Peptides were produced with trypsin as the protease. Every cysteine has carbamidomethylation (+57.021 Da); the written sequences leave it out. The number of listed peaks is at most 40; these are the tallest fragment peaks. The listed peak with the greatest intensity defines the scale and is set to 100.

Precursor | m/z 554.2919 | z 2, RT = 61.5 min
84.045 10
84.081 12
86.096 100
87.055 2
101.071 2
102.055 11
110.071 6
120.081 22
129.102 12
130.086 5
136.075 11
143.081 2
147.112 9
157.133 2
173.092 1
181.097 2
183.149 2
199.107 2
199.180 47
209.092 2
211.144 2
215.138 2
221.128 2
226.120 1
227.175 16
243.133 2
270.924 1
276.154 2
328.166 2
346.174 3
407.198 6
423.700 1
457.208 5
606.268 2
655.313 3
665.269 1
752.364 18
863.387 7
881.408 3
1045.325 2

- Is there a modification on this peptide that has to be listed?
  None.

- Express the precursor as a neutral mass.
  1106.569 Da, calculated as (m/z − 1.00728) × 2.

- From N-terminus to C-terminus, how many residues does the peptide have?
  A total of 9 residues.

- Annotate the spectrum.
  m/z 86.096: L/I immonium
m/z 199.180: a2
m/z 120.081: F immonium
m/z 752.364: y6
m/z 227.175: b2
m/z 129.102: y1-18
m/z 84.081: K-17 immonium
m/z 102.055: E immonium
m/z 84.045: E-18 immonium
m/z 147.112: y1
m/z 863.387: y7-18
m/z 407.198: y3
m/z 130.086: y1-17
m/z 655.313: y5
m/z 881.408: y7
m/z 346.174: int. PTF
m/z 181.097: int. PT-18
m/z 215.138: int. LE-28
m/z 276.154: y2
m/z 328.166: y5^2
m/z 199.107: int. PT
m/z 243.133: int. LE

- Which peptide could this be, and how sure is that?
  LLEPTFMEK (prob. 99%)

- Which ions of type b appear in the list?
  b2.

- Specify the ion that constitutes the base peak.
  m/z 86.096 is assigned as L/I immonium, that is, the immonium ion of leucine or isoleucine.

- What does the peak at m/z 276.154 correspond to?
  Ion y2 is the peak at m/z 276.154: the last 2 residues (EK), charge 1+.